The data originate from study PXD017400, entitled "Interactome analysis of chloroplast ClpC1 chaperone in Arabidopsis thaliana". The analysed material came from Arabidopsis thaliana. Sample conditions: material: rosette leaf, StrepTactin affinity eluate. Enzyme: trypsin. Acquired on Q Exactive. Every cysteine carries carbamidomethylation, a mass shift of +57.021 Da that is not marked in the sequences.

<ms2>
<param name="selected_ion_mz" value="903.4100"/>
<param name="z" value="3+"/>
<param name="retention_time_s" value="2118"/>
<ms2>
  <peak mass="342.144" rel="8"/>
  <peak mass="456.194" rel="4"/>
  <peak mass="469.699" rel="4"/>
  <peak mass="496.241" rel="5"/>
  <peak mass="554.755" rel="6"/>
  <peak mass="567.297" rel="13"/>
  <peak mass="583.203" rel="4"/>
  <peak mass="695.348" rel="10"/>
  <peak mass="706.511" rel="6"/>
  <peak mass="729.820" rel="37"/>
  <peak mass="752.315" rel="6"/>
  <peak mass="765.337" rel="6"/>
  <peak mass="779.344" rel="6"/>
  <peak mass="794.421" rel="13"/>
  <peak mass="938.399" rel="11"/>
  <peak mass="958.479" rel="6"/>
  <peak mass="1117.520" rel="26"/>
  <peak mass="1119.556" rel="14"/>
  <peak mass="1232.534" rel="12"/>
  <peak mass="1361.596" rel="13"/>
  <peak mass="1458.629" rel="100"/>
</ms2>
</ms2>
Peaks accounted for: 567.297: y5, 695.348: y6 +Q, 794.421: y7 +V, 1117.520: y9 +CY, 1232.534: y10 +D, 1361.596: y11 +E, 1458.629: y12 +P, 729.820: y12(2+), 765.337: y13(2+) +A, 938.399: b8
Interpretation: AENYFNQAVAAAPEDCYVQASYAR (very likely, 90%)
Modified residues: only the fixed ones | Chemical formula: C118H170N32O40S | Calculated monoisotopic mass: 2707.1973 Da | Share of listed intensity explained: 78% | Bond coverage: 9 of 23 | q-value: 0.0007 | Observed mass: 2707.208 Da | Order taken from the database: A1-A8, V9-A11, C16-Y17, A20-R24